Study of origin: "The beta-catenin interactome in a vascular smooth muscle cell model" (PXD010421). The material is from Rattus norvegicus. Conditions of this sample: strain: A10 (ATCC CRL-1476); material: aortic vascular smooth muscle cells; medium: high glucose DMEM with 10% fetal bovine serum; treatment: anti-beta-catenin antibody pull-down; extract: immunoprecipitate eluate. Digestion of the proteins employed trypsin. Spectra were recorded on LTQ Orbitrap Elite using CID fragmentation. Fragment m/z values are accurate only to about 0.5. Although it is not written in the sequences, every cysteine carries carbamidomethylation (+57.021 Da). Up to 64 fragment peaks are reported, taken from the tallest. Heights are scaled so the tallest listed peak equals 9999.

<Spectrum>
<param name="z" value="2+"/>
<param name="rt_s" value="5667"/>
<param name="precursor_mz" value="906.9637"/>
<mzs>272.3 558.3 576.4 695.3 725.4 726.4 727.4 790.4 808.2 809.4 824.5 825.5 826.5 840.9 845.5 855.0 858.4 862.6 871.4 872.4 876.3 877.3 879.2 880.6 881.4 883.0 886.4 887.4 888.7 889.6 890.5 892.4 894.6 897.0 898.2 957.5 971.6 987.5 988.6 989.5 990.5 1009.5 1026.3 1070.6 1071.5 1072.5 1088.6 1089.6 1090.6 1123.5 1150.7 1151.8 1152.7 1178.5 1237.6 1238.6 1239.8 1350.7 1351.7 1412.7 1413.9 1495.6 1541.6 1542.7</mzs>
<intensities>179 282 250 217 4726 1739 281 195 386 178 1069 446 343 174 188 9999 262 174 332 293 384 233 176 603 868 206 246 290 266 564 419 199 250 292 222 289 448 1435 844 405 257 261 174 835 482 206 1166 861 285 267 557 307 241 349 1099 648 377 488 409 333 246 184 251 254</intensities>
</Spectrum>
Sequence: EYGLLSYYVPQVEPR
Probability correct: 99%
Modifications: none
Molecular formula: C85H125N19O25
Backbone bonds with an ion: 8 of 14
Protein match: Small ribosomal subunit protein mS40 (Mrps18b, F6Q5K7)
Position in protein: 160-174
Organism: Rattus norvegicus
Order not fixed by the main ion series: E1-L4, P10-V12, P14-R15
Peak identities:
- 272.3: y2
- 558.3: b5-H2O
- 576.4: b5
- 725.4: y6
- 726.4: y6 isotope
- 824.5: y7
- 825.5: y7 isotope
- 987.5: y8
- 988.6: y8 isotope
- 989.5: b8
- 990.5: b8 isotope
- 1070.6: b9-H2O
- 1071.5: b9-H2O isotope
- 1088.6: b9
- 1089.6: b9 isotope
- 1150.7: y9
- 1151.8: y9 isotope
- 1237.6: y10
- 1238.6: y10 isotope
- 1350.7: y11
- 1351.7: y11 isotope
- 1412.7: b12
- 1413.9: b12 isotope
- 1541.6: b13
- 1542.7: b13 isotope